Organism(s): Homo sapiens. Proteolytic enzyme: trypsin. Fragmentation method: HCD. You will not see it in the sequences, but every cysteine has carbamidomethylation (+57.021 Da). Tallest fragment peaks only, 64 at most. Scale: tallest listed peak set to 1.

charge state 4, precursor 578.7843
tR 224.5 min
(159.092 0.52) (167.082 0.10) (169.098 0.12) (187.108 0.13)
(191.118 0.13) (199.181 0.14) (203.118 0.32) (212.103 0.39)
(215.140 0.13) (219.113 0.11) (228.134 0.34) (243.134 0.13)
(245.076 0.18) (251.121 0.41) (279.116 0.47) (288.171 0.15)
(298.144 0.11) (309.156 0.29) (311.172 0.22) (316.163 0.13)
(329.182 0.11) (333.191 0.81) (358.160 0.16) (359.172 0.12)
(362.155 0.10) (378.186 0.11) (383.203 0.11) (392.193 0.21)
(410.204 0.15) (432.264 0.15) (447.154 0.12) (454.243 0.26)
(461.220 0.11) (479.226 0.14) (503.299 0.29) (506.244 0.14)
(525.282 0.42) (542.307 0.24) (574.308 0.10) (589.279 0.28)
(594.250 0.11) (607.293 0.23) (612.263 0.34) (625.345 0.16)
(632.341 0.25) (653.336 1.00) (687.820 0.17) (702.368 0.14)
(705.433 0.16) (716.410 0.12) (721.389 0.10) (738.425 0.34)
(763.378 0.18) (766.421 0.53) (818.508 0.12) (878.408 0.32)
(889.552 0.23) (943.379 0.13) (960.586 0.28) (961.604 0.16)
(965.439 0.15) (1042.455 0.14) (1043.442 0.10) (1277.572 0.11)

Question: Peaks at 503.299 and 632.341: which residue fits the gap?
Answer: The step is 129.042; glutamate (E) has residue mass 129.043 and matches it.

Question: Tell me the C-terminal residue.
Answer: Lysine, K.

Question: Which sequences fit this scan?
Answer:
#1 FMVQTIFAPPNTSDMEAVWK (99%)

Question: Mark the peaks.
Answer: [(333.191, "y2"), (432.264, "y3"), (503.299, "y4"), (632.341, "y5"), (763.378, "y6"), (878.408, "y7"), (965.439, "y8"), (1277.572, "y11"), (687.820, "y12^2"), (279.116, "b2"), (378.186, "b3"), (506.244, "b4"), (607.293, "b5"), (316.163, "y2-17"), (589.279, "b5-18"), (702.368, "b6-18"), (251.121, "a2"), (309.156, "int(PPN)"), (311.172, "int(VQT-18)"), (329.182, "int(VQT)"), (359.172, "int(MVQ)"), (410.204, "int(PPNT)"), (447.154, "int(DMEA)"), (612.263, "int(PPNTSD)"), (159.092, "immonium W")]
Another precursor seems to contribute: RPEAAQLLEDVQAALKPFSVK (4+, m/z 578.33): b3 383.203, b4 454.243, b6 653.336, y6 705.433, b7 766.421, y7 818.508, y8 889.552, y9 960.586